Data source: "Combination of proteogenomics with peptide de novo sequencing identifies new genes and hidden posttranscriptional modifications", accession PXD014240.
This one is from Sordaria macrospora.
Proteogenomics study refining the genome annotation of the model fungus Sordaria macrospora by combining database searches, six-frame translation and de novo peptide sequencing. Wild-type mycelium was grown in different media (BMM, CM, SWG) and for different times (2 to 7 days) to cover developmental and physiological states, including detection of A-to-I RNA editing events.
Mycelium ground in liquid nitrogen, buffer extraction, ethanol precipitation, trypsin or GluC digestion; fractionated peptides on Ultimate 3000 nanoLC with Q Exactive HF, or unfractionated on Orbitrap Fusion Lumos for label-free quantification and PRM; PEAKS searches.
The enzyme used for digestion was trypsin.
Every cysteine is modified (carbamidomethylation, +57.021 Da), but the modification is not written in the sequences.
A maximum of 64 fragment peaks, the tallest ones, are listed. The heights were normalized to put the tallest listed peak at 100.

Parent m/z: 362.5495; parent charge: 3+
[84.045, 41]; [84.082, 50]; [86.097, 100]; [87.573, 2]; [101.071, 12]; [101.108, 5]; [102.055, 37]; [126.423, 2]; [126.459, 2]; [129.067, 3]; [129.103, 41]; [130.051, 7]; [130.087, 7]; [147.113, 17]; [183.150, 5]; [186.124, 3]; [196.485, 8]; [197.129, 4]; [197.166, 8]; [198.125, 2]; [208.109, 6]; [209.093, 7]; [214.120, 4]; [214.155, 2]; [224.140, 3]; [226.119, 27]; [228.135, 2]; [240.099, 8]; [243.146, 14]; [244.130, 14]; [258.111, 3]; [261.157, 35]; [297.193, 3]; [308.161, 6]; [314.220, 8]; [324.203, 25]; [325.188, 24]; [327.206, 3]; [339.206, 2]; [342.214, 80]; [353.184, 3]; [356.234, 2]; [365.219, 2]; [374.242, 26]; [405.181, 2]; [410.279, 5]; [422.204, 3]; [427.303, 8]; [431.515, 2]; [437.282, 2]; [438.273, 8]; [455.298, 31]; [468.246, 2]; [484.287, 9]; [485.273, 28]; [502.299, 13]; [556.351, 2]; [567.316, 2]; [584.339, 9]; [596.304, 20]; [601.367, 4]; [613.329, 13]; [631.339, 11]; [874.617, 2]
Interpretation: KNVLEQLNK (99%)
Mods: none
Chemical formula: C47H84N14O15
Theoretical neutral mass: 1084.6241 Da
Matched intensity: 86%
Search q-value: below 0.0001
Taxon: Sordaria macrospora
Neutral mass: 1084.627 Da
Order taken from the database: K1-N2
Annotation: [(147.113, "y1"), (261.157, "y2"), (374.242, "y3"), (502.299, "y4"), (631.339, "y5"), (243.146, "b2"), (342.214, "b3"), (455.298, "b4"), (584.339, "b5"), (129.103, "y1-H2O"), (130.087, "y1-NH3"), (244.130, "y2-NH3"), (484.287, "y4-H2O"), (485.273, "y4-NH3"), (613.329, "y5-H2O"), (226.119, "b2-NH3"), (324.203, "b3-H2O"), (325.188, "b3-NH3"), (438.273, "b4-NH3"), (567.316, "b5-NH3"), (101.108, "a1"), (314.220, "a3"), (427.303, "a4"), (556.351, "a5"), (186.124, "NV-CO internal"), (214.120, "NV internal"), (228.135, "LN internal"), (240.099, "EQ-H2O internal"), (258.111, "EQ internal"), (327.206, "NVL internal"), (84.045, "E-H2O immonium"), (84.082, "K-NH3 immonium"), (86.097, "L/I immonium"), (101.071, "Q immonium"), (102.055, "E immonium")]